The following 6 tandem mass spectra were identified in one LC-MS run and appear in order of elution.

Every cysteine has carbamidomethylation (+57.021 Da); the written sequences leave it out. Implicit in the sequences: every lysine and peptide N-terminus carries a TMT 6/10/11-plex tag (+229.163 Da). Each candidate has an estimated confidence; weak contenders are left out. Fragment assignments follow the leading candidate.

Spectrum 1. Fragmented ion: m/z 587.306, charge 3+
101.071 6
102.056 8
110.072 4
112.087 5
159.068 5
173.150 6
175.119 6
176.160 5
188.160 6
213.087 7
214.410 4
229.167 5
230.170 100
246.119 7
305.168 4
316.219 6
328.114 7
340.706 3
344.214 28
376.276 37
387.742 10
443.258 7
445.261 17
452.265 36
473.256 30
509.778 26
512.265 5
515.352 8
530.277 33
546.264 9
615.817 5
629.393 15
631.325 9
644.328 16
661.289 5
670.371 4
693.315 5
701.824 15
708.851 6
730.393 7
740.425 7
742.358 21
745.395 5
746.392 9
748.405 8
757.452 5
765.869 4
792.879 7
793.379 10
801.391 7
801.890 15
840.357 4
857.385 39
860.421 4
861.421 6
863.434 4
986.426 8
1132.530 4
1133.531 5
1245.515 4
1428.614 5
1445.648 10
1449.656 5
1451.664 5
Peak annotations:
| m/z | ion |
|---|---|
| 376.28 | y1 |
| 387.74 | y4++ |
| 452.27 | y5++ |
| 509.78 | y6++ |
| 615.82 | y8++ |
| 644.33 | y9++ |
| 708.85 | y10++ |
| 344.21 | b1 |
| 473.26 | b2 |
| 530.28 | b3 |
| 742.36 | b5 |
| 857.39 | b6 |
| 986.43 | b7 |
| 515.35 | y2-NH3 |
| 629.39 | y3-NH3 |
| 757.45 | y4-NH3 |
| 443.26 | y5-H2O++ |
| 512.27 | b3-H2O |
| 840.36 | b6-NH3 |
| 316.22 | a1 |
| 445.26 | a2 |
| 213.09 | PD internal |
| 328.11 | PDD internal |
| 101.07 | imm Q |
| 102.06 | imm E |
| 112.09 | imm R-NH3 |
| 230.17 | tag ion |
Proposed peptide: NEGPDDEQNRK (confidence 99%)
Mods: only the fixed ones
Theoretical neutral mass: 1758.8902 Da

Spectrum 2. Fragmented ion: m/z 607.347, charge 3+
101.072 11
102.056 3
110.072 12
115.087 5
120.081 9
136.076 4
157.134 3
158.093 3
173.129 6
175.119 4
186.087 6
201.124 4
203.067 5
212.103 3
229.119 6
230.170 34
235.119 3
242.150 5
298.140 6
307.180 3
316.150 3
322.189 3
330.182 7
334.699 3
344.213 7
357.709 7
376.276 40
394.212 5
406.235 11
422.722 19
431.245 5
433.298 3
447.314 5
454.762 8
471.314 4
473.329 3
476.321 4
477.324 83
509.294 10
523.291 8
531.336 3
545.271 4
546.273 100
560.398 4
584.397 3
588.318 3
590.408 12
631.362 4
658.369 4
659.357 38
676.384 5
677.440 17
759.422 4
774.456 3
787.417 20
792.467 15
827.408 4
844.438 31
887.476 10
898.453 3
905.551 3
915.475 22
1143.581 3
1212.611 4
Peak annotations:
| m/z | ion |
|---|---|
| 376.28 | y1 |
| 477.32 | y2 |
| 590.41 | y3 |
| 677.44 | y4 |
| 792.47 | y5 |
| 905.55 | y6 |
| 344.21 | b1 |
| 431.25 | b2 |
| 546.27 | b3 |
| 659.36 | b4 |
| 787.42 | b5 |
| 844.44 | b6 |
| 915.48 | b7 |
| 1143.58 | b9 |
| 774.46 | y5-H2O |
| 827.41 | b6-NH3 |
| 898.45 | b7-NH3 |
| 1212.61 | b10-H2O |
| 631.36 | a4 |
| 759.42 | a5 |
| 887.48 | a7 |
| 158.09 | QG-CO internal |
| 173.13 | SI-CO internal |
| 186.09 | QG internal |
| 201.12 | SI internal |
| 203.07 | SD internal |
| 229.12 | DI internal |
| 242.15 | IQ internal |
| 298.14 | SDI-H2O internal |
| 316.15 | SDI internal |
| 101.07 | imm Q |
| 230.17 | tag ion |
Proposed peptide: NSDIQGALDSITK (confidence 99%)
Mods: only the fixed ones
Theoretical neutral mass: 1819.0093 Da

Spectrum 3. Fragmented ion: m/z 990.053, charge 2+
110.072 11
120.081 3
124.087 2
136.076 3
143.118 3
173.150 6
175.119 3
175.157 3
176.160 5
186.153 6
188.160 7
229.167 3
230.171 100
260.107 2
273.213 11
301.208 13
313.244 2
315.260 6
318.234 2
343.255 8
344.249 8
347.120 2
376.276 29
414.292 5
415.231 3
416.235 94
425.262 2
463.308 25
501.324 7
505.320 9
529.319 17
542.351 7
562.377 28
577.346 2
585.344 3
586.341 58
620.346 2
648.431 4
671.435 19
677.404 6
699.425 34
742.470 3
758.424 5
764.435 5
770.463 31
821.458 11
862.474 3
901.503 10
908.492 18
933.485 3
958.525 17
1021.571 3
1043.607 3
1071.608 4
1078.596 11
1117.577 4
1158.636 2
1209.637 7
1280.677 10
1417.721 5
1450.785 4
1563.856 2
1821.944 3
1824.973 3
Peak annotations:
| m/z | ion |
|---|---|
| 376.28 | y1 |
| 463.31 | y2 |
| 562.38 | y3 |
| 677.40 | y4 |
| 764.44 | y5 |
| 821.46 | y6 |
| 908.49 | y7 |
| 1021.57 | y8 |
| 1078.60 | y9 |
| 1209.64 | y10 |
| 1280.68 | y11 |
| 1450.79 | y13 |
| 1563.86 | y14 |
| 301.21 | b1 |
| 416.24 | b2 |
| 529.32 | b3 |
| 586.34 | b4 |
| 699.43 | b5 |
| 770.46 | b6 |
| 901.50 | b7 |
| 958.53 | b8 |
| 1071.61 | b9 |
| 1158.64 | b10 |
| 1417.72 | b13 |
| 273.21 | a1 |
| 501.32 | a3 |
| 742.47 | a6 |
| 1043.61 | a9 |
| 260.11 | AMG internal |
| 347.12 | SGSD internal |
| 230.17 | tag ion |
Proposed peptide: ADIGIAMGISGSDVSK (confidence 99%)
Mods: only the fixed ones
Theoretical neutral mass: 1978.0811 Da

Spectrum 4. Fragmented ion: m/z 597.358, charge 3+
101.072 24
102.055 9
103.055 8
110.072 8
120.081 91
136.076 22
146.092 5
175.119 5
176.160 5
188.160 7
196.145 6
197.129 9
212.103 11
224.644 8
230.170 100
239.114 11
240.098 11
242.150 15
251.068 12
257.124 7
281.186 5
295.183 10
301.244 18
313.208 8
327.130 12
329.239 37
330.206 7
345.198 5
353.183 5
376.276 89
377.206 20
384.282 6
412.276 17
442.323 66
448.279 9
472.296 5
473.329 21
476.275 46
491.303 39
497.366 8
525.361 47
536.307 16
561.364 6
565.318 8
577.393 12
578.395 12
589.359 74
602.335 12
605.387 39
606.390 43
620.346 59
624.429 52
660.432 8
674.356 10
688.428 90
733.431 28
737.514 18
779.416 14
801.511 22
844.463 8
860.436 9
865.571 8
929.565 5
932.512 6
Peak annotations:
| m/z | ion |
|---|---|
| 376.28 | y1 |
| 491.30 | y2 |
| 620.35 | y3 |
| 733.43 | y4 |
| 377.21 | b1 |
| 476.28 | b2 |
| 589.36 | b3 |
| 688.43 | b4 |
| 801.51 | b5 |
| 929.57 | b6 |
| 602.34 | y3-H2O |
| 844.46 | y5-NH3 |
| 412.28 | b2-CH4SO |
| 525.36 | b3-CH4SO |
| 624.43 | b4-CH4SO |
| 737.51 | b5-CH4SO |
| 865.57 | b6-CH4SO |
| 448.28 | a2 |
| 561.36 | a3 |
| 660.43 | a4 |
| 101.07 | imm Q |
| 102.06 | imm E |
| 230.17 | tag ion |
Proposed peptide: M(+15.99)VLVLQQLEDK (confidence 99%)
Mods: oxidation on M1
Theoretical neutral mass: 1789.0425 Da

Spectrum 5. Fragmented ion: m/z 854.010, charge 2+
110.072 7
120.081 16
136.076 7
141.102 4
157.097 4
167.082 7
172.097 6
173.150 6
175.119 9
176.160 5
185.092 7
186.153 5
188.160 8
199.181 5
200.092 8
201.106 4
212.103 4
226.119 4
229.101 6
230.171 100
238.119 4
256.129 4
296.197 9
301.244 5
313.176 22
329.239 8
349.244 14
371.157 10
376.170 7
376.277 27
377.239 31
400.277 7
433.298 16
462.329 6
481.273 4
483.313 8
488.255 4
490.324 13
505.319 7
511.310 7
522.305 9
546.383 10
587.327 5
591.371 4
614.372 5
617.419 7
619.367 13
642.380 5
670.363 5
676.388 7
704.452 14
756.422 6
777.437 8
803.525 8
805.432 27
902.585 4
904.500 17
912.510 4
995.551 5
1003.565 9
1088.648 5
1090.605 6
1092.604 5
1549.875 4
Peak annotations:
| m/z | ion |
|---|---|
| 376.28 | y1 |
| 433.30 | y2 |
| 546.38 | y3 |
| 617.42 | y4 |
| 704.45 | y5 |
| 803.53 | y6 |
| 902.59 | y7 |
| 1088.65 | y9 |
| 377.24 | b1 |
| 490.32 | b2 |
| 619.37 | b3 |
| 676.39 | b4 |
| 805.43 | b5 |
| 904.50 | b6 |
| 1003.57 | b7 |
| 1090.61 | b8 |
| 349.24 | a1 |
| 462.33 | a2 |
| 591.37 | a3 |
| 777.44 | a5 |
| 120.08 | imm F |
| 230.17 | tag ion |
Proposed peptide: FIEGEVVSALGK (confidence 99%)
Mods: only the fixed ones
Theoretical neutral mass: 1706.0020 Da

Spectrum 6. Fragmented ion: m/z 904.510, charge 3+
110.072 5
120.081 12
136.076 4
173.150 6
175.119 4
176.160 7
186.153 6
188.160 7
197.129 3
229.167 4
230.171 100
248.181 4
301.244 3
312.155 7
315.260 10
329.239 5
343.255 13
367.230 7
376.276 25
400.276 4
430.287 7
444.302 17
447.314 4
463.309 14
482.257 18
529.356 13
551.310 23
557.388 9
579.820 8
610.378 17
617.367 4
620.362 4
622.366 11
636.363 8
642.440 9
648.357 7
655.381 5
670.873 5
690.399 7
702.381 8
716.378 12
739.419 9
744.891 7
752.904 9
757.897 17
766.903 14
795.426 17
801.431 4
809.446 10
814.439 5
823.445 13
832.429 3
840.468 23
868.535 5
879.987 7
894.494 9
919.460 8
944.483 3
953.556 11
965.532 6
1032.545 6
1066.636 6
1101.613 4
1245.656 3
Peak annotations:
| m/z | ion |
|---|---|
| 376.28 | y1 |
| 463.31 | y2 |
| 610.38 | y3 |
| 739.42 | y4 |
| 840.47 | y5 |
| 953.56 | y6 |
| 1066.64 | y7 |
| 367.23 | b1 |
| 482.26 | b2 |
| 1101.61 | b5 |
| 551.31 | b5++ |
| 579.82 | b6++ |
| 636.36 | b7++ |
| 716.38 | b8++ |
| 766.90 | b9++ |
| 823.45 | b10++ |
| 879.99 | b11++ |
| 757.90 | b9-H2O++ |
| 814.44 | b10-H2O++ |
| 620.36 | DFK internal |
| 110.07 | imm H |
| 120.08 | imm F |
| 230.17 | tag ion |
Proposed peptide: HDFKDGICTLLITEFSK (confidence 99%)
Mods: only the fixed ones
Theoretical neutral mass: 2710.4973 Da

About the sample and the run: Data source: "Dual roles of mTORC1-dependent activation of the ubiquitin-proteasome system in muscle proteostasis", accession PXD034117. Species: Mus musculus. Proteins were proteolysed with trypsin. Data were collected on Q Exactive HF.